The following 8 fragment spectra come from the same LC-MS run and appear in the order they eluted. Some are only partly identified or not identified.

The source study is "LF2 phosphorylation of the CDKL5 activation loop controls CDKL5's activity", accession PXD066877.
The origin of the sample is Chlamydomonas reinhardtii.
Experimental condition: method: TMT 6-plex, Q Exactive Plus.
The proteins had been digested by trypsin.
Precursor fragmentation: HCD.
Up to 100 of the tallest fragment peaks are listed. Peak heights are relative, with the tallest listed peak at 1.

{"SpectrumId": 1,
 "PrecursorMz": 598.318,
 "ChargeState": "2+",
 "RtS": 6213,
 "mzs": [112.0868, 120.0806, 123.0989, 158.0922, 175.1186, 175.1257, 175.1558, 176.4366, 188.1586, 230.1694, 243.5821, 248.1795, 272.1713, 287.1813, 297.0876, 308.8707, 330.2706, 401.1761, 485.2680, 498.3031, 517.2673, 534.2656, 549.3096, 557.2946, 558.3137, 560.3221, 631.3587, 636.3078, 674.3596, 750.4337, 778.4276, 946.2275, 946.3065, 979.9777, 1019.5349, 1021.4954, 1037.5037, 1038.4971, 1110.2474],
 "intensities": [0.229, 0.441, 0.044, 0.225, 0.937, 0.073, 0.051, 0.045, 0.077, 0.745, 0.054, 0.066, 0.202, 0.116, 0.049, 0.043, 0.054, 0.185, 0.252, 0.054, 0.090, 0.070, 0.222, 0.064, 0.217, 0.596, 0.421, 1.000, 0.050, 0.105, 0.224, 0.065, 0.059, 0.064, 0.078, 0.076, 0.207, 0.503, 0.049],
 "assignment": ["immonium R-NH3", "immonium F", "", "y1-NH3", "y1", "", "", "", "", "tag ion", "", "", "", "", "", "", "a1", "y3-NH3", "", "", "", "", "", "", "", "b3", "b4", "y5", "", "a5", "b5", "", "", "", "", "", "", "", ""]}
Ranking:
#1 [TMT6plex]-KSDAFNER - less likely, 25%
#2 K[TMT6plex]SDAFNER - less likely, 20%
#3 other - about even, 55%

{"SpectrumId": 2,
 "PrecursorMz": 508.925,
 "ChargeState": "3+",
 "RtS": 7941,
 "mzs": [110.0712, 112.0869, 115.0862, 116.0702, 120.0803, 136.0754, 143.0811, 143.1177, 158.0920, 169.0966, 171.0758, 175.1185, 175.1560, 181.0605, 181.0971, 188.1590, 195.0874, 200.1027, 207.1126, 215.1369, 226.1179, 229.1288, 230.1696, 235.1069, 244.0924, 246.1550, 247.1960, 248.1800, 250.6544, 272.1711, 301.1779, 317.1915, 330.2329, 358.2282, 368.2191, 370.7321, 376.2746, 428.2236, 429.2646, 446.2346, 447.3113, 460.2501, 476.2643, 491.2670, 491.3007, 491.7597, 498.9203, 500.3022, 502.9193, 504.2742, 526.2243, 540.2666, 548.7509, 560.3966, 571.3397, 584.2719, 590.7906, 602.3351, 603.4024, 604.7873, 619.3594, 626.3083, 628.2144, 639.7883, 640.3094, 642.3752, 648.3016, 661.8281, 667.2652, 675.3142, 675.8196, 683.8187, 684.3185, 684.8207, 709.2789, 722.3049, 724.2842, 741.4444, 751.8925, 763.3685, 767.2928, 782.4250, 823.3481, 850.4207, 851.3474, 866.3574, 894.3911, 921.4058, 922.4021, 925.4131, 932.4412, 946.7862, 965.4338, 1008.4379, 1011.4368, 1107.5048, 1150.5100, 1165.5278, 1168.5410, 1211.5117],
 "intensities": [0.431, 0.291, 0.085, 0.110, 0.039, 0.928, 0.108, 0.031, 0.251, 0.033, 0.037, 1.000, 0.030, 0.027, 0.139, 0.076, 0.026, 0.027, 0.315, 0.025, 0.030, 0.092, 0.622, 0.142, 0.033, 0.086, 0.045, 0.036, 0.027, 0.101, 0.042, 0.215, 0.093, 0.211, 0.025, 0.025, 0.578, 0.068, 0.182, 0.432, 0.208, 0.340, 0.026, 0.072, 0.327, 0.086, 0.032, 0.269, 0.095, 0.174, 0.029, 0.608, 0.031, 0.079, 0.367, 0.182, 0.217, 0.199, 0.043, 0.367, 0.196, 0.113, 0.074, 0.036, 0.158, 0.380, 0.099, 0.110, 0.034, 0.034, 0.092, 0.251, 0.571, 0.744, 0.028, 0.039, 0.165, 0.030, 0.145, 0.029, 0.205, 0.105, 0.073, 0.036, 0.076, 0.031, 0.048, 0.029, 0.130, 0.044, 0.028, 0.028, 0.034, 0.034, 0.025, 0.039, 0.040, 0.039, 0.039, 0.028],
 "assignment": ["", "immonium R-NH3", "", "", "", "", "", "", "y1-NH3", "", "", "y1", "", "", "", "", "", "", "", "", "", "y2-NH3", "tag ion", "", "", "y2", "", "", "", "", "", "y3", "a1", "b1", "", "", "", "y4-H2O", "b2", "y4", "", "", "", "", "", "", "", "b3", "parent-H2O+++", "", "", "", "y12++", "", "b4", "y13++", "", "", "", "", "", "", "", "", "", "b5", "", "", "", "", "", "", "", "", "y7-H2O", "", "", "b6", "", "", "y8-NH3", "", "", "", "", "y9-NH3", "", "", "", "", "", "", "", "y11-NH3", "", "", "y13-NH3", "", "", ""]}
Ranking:
#1 [TMT6plex]-QAAAAVGSGDEAAR + a sodium ion in place of a proton (+21.982 Da) (site open) - highly likely, 90%
Protein: Uncharacterized protein (CHLRE_03g212305v5, A0A2K3DZW8)

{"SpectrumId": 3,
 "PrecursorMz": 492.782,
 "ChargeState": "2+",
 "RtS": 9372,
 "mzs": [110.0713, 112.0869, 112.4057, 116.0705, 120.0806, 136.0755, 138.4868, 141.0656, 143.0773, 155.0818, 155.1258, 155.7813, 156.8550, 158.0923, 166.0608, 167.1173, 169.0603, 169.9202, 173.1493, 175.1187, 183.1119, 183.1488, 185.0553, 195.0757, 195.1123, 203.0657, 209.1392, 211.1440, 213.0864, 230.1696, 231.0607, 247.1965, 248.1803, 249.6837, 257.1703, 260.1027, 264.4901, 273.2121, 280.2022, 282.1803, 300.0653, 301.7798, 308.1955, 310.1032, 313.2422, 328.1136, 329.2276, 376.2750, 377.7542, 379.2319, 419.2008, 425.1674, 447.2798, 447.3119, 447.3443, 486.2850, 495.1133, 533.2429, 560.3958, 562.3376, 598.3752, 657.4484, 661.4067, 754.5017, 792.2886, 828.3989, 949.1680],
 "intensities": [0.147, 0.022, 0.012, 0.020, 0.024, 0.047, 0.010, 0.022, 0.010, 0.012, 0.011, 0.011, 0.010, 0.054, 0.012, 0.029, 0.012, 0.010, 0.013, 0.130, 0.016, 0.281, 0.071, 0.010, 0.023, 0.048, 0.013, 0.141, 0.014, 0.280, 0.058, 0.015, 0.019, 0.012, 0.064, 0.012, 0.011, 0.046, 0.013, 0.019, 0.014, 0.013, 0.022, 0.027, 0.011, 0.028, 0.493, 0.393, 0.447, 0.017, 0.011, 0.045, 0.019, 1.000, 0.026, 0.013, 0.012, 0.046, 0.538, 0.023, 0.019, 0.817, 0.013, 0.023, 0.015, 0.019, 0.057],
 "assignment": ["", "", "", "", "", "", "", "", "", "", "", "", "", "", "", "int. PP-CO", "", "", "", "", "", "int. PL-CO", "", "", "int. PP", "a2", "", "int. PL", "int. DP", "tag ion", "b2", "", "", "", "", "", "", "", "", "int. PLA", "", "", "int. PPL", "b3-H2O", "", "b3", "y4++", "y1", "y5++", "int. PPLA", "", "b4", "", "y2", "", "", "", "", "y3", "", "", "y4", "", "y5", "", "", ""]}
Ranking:
#1 DDPPLAK[TMT6plex] - highly likely, 95%
PTMs: a TMT 6/10/11-plex tag on K7

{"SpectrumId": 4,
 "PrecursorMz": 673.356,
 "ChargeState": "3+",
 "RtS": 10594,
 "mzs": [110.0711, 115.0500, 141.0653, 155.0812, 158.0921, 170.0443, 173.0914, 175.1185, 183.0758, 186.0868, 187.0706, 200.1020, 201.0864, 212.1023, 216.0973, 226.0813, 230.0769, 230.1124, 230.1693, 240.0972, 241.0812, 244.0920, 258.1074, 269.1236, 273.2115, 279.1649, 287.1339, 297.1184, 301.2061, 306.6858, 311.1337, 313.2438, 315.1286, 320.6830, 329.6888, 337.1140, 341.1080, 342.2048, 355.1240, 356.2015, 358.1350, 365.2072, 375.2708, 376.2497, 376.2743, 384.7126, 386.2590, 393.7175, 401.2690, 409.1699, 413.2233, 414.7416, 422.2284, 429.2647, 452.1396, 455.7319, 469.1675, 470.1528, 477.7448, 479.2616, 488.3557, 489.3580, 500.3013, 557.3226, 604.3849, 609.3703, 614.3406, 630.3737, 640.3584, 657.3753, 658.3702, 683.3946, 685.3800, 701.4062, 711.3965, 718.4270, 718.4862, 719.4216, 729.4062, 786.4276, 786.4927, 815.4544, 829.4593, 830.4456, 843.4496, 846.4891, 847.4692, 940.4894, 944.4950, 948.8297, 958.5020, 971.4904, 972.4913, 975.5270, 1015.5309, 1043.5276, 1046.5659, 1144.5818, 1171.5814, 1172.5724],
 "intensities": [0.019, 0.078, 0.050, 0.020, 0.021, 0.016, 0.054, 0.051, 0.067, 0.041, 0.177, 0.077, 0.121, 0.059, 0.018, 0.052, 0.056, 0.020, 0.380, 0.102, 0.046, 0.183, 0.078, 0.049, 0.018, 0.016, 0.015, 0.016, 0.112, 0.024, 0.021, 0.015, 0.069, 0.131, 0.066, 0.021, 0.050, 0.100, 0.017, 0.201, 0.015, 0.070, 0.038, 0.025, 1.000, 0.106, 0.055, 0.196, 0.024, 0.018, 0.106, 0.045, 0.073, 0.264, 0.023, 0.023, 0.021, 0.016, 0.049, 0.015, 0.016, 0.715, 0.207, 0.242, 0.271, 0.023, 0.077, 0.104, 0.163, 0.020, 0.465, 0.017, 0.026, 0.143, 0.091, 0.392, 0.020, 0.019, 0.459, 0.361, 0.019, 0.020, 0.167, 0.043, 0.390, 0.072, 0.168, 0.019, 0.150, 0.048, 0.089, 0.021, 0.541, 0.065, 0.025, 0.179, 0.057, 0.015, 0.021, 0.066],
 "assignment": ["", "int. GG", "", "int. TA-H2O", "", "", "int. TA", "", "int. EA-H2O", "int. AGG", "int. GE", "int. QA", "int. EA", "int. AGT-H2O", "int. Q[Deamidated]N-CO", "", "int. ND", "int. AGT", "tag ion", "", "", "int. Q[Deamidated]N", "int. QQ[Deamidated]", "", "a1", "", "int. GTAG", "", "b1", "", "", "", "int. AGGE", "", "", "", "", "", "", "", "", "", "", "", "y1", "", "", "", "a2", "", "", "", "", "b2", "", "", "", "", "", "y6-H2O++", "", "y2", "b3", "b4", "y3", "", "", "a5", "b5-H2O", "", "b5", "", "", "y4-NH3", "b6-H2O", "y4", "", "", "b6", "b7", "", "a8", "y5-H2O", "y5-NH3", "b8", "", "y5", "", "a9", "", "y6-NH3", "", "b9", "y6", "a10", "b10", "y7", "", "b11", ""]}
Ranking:
#1 [TMT6plex]-AQAGTAGGEAQQ[Deamidated]NDIK[TMT6plex] - highly likely, 90%
#2 [TMT6plex]-AQAGTAGGEAQ[Deamidated]QNDIK[TMT6plex] - less likely, 5%
PTMs: a TMT 6/10/11-plex tag on the N-terminus, deamidation on Q12 and a TMT 6/10/11-plex tag on K16

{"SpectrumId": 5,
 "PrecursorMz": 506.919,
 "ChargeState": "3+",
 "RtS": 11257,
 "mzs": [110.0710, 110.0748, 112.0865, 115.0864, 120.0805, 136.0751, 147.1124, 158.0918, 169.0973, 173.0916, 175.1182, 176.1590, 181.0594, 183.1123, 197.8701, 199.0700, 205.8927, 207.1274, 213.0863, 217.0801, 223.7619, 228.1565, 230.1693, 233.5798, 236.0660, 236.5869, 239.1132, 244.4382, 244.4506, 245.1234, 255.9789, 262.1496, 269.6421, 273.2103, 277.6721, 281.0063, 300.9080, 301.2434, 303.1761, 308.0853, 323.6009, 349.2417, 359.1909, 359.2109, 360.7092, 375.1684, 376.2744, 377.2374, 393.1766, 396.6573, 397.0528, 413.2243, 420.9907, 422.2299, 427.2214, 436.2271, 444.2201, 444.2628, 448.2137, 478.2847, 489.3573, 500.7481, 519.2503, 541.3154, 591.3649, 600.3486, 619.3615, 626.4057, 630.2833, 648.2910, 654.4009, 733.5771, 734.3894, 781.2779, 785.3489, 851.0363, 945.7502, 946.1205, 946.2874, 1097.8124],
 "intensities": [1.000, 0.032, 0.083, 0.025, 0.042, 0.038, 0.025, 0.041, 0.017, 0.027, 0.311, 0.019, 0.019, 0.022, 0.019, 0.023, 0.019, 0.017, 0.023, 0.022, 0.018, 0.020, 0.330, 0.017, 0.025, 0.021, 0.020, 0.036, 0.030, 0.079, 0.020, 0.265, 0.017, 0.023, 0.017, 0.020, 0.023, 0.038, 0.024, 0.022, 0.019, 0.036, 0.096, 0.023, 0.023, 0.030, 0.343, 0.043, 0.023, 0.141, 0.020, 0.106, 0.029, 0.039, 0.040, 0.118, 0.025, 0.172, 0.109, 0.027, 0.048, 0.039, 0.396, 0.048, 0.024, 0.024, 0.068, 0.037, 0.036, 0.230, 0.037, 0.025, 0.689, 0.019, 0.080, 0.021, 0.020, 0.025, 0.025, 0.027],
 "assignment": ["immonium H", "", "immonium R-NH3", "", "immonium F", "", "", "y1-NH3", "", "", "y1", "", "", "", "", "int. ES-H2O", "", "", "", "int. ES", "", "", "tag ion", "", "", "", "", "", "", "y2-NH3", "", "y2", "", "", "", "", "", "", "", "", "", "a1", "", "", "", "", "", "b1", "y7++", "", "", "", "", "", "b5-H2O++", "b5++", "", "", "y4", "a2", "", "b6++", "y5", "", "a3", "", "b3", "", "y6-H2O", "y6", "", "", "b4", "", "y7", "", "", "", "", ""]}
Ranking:
#1 [TMT6plex]-FQ[Deamidated]LDHEAGESR - almost certain, 98%
PTMs: a TMT 6/10/11-plex tag on the N-terminus and deamidation on Q2 | Protein: Uncharacterized protein (CHLRE_12g517050v5, A8J6A9)

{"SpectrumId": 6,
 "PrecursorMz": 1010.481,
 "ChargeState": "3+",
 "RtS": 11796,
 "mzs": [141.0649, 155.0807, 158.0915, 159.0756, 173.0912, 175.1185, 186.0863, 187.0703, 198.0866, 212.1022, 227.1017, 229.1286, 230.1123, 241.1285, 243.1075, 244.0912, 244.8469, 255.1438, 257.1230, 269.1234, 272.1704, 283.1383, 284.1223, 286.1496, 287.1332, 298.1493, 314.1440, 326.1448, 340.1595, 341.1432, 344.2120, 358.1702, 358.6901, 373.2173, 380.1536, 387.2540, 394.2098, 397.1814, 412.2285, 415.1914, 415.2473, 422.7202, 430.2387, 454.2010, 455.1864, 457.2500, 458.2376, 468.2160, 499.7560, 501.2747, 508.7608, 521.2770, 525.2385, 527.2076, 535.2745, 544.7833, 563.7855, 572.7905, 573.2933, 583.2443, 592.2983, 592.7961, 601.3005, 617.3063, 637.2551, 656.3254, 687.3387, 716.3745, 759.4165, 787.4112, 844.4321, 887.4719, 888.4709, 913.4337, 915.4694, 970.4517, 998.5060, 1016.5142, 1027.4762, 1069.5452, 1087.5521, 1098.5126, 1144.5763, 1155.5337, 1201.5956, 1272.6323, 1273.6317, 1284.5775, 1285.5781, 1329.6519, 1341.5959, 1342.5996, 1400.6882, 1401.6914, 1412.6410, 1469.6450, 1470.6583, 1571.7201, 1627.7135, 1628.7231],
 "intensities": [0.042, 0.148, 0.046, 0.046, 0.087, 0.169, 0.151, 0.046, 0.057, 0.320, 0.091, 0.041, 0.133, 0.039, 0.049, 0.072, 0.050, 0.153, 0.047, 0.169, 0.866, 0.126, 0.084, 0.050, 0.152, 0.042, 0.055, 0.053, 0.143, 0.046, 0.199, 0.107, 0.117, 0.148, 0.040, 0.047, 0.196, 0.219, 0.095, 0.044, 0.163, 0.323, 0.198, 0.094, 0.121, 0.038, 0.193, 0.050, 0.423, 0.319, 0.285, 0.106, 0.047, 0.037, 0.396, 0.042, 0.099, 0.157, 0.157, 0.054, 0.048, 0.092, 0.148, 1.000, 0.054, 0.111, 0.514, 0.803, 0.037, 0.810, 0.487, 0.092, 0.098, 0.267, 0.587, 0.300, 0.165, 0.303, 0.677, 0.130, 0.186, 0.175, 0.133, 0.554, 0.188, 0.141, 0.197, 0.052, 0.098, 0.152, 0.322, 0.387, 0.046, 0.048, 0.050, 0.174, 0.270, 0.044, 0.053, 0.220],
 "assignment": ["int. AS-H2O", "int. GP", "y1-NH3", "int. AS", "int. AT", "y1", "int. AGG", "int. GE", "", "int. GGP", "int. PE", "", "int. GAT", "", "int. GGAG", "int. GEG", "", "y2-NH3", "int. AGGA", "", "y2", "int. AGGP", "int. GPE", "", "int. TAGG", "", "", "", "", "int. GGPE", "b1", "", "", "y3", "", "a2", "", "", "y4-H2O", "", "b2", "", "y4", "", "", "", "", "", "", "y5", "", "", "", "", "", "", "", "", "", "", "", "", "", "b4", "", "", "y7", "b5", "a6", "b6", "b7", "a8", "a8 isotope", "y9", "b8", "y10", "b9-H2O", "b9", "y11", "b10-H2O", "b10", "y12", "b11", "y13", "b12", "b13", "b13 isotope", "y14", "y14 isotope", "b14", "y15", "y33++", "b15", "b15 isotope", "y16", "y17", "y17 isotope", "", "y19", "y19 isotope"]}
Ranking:
#1 [TMT6plex]-NASDVAGATAGGAGAGTGAGEGAGGPEGEAGTPR picked at isotope +2 - almost certain, 99%
PTMs: a TMT 6/10/11-plex tag on the N-terminus | Protein: Uncharacterized protein (CHLRE_03g212305v5, A0A2K3DZW8)

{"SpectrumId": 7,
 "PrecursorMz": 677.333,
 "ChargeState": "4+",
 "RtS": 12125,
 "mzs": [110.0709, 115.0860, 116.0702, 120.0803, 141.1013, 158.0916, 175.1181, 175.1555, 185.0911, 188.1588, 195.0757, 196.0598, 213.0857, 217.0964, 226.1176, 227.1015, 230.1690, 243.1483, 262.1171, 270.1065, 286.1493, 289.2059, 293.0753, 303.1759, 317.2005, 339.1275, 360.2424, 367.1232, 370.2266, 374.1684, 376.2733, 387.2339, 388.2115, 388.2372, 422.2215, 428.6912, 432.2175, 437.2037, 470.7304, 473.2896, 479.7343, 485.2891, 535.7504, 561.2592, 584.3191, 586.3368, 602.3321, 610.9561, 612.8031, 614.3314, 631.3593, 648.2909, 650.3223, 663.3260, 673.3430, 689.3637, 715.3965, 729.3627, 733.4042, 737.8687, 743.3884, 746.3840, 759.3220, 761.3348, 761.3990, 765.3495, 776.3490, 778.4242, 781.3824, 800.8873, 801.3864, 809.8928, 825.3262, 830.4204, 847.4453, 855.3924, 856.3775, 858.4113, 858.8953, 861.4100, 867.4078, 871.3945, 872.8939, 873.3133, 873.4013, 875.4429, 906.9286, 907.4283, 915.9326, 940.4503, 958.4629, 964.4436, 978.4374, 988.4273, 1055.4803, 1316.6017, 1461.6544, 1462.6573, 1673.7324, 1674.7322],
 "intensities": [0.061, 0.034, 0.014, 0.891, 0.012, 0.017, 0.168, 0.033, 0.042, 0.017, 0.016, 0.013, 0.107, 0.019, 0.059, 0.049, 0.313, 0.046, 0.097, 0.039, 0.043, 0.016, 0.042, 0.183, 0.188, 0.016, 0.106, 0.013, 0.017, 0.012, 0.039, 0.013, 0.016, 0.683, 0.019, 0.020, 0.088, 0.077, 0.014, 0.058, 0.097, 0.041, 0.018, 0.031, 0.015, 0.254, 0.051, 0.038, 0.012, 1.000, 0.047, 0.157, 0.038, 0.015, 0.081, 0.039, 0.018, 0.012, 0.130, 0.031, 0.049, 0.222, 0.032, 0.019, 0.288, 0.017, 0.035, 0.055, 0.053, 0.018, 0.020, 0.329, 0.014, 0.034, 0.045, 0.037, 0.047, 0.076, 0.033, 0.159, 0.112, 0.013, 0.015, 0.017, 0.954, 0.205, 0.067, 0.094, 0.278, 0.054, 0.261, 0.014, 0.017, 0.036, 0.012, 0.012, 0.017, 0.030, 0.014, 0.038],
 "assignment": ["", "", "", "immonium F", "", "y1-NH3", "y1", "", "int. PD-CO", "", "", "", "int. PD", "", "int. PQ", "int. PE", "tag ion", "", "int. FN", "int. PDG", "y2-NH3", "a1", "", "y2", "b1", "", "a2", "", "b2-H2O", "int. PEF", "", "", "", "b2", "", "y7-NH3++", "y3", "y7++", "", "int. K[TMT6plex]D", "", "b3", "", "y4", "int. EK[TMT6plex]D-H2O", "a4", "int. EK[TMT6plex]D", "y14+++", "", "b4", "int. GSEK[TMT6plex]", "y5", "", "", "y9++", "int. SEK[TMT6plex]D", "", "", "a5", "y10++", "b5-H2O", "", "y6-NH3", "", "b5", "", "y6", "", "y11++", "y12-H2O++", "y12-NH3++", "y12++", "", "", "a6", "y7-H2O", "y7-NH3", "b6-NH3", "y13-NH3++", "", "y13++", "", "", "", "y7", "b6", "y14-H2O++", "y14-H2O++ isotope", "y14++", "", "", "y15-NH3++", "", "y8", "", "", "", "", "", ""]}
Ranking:
#1 [TMT6plex]-SAPEFNPDGSEK[TMT6plex]DPQSEEQR picked at isotope +1 - almost certain, 99%
PTMs: a TMT 6/10/11-plex tag on the N-terminus and a TMT 6/10/11-plex tag on K12 | Protein: Flagellar associated protein (CHLRE_14g614850v5, A0A2K3CXH6)

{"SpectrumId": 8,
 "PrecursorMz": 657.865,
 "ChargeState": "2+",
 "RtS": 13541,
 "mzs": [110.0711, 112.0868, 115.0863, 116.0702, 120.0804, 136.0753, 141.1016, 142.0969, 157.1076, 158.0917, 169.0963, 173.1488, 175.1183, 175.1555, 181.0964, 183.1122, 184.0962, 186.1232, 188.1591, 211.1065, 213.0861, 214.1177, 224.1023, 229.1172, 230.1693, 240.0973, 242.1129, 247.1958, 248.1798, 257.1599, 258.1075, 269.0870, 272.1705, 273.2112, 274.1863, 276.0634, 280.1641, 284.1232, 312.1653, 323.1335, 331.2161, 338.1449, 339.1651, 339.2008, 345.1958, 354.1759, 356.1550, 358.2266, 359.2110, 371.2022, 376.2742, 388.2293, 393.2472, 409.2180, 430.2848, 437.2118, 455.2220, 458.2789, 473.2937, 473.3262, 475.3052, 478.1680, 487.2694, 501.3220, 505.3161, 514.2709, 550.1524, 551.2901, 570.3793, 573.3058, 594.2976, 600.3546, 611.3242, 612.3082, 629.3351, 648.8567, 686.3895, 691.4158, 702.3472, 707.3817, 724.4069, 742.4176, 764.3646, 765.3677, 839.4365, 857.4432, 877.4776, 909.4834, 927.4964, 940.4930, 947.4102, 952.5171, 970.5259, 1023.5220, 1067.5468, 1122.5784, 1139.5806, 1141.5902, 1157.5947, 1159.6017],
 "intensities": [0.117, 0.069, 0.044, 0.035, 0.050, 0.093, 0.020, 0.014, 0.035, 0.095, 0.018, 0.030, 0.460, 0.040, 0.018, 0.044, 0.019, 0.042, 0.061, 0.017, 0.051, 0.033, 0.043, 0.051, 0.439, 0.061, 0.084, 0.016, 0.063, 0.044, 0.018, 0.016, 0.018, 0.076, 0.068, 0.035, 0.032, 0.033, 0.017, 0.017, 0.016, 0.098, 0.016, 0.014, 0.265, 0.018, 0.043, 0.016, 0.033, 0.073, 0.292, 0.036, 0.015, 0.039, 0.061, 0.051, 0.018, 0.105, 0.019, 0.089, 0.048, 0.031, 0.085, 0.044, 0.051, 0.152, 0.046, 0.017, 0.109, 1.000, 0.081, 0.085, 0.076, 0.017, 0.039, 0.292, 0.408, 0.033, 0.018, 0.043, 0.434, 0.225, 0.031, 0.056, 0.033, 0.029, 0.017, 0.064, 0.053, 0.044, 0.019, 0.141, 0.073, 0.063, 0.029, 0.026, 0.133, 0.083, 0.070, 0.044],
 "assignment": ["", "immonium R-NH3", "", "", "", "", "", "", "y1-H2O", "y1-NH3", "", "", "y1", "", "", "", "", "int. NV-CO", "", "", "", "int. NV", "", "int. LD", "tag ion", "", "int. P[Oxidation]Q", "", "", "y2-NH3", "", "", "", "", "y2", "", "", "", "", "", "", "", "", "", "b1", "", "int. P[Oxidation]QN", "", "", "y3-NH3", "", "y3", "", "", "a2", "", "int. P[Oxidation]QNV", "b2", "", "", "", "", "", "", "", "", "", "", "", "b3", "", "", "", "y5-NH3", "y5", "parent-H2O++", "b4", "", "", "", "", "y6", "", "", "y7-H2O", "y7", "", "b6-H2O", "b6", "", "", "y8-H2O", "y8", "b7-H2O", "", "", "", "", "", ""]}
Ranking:
#1 [TMT6plex]-DLDLP[Oxidation]QNVR - more likely than not, 70%
#2 other - less likely, 30%